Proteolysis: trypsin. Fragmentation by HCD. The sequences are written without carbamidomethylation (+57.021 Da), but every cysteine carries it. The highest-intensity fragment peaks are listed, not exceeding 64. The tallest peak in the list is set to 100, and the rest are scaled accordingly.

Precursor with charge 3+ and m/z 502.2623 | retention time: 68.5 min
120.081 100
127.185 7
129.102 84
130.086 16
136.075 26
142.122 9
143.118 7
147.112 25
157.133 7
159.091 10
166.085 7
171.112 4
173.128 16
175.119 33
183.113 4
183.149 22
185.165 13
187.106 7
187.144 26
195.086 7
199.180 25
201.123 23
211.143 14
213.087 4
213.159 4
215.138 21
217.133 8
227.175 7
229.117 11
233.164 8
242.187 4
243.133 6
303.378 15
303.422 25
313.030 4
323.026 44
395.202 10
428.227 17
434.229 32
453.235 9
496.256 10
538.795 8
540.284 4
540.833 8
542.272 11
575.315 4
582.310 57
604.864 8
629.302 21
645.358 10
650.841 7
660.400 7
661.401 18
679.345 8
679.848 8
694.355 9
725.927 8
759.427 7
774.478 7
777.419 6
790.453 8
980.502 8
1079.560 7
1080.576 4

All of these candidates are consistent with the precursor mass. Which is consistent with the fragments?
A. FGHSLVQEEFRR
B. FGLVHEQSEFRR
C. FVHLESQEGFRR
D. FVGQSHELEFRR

A, namely FGHSLVQEEFRR. Count the b and y ions that match: 6 for A, 4 for B, 2 for C and 2 for D.

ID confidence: 0.99
Ions assigned:
- imm F, 120.081
- y1, 175.119
- int GHSL, 395.202
- y10 3+, 434.229
- y11 3+, 453.235
- p-H2O 3+, 496.256
- y8 2+, 538.795
- b5, 542.272
- y9 2+, 582.310
- y10 2+, 650.841
- y11 2+, 679.345
- y11 2+ isotope, 679.848